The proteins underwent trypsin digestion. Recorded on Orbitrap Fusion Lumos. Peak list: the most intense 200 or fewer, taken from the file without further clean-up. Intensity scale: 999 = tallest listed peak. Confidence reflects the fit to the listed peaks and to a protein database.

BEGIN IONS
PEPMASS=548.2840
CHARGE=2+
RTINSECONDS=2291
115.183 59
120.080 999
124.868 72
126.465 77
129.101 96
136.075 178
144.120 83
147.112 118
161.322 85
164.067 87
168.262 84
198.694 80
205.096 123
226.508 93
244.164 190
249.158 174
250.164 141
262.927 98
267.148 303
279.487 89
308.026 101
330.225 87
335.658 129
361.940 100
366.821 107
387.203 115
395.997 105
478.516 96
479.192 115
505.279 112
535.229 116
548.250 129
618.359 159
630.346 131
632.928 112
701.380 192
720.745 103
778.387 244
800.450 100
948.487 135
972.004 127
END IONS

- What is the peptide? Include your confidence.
  FGLC[Carbamidomethyl]LFNPK
Posterior probability: 99%
Other contenders: n/a

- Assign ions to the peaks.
  imm F	120.080
y1-H2O+	129.101
y1+	147.112
b2+	205.096
y2+	244.164
internal-LC[Carbamidomethyl]L	387.203
y4+	505.279
internal-C[Carbamidomethyl]LFN	535.229
y5+	618.359
y6+	778.387
y8+	948.487

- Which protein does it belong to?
  histidine kinase (Fjoh_3120, A5FF82), residues 556 to 564.

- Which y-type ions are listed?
  y1, y2, y4, y5, y6 and y8.

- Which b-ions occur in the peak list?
  b2.

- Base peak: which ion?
  m/z 120.080 is due to imm F, that is, the immonium ion of phenylalanine.